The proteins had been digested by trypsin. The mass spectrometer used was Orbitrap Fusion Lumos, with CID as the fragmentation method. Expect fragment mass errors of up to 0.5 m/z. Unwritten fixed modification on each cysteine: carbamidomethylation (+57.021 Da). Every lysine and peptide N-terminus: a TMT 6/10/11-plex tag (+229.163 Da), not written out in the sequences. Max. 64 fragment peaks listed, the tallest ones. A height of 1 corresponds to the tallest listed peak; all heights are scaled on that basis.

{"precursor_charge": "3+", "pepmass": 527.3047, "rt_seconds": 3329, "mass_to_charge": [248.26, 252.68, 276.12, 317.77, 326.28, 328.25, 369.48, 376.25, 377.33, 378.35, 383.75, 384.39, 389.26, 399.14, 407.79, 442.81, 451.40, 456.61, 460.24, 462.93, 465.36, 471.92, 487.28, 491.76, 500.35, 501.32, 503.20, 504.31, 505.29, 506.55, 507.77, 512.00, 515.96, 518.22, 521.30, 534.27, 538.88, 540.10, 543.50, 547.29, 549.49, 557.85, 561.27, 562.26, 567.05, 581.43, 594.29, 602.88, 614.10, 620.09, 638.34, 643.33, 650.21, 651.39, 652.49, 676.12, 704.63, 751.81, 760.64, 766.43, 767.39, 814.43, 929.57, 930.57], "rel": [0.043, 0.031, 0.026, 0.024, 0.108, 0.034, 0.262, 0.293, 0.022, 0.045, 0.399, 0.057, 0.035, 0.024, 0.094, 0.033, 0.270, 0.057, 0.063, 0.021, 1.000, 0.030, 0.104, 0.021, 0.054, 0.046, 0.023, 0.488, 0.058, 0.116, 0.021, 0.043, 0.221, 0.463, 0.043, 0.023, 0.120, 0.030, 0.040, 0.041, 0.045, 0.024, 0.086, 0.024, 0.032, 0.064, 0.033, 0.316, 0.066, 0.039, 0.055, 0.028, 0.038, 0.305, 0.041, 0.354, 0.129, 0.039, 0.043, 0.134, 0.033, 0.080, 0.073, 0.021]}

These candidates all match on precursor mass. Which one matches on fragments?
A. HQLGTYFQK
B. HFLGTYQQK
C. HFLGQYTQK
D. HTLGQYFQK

Candidate D: HTLGQYFQK. How many b and y ions match? 15 for A, 6 for B, 7 for C and 17 for D.

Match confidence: 99%
What each peak is: 326.28 is y3²⁺, 376.25 is y1, 377.33 is y1 13C, 383.75 is b5²⁺, 407.79 is y4²⁺, 465.36 is b6²⁺, 471.92 is y5²⁺, 487.28 is y2-NH3, 500.35 is y6²⁺, 504.31 is y2, 505.29 is y2 13C, 538.88 is b7²⁺, 581.43 is b3, 602.88 is b8²⁺, 638.34 is b4, 651.39 is y3, 652.49 is y3 13C, 766.43 is b5, 767.39 is b5 13C, 814.43 is y4, 929.57 is b6, 930.57 is b6 13C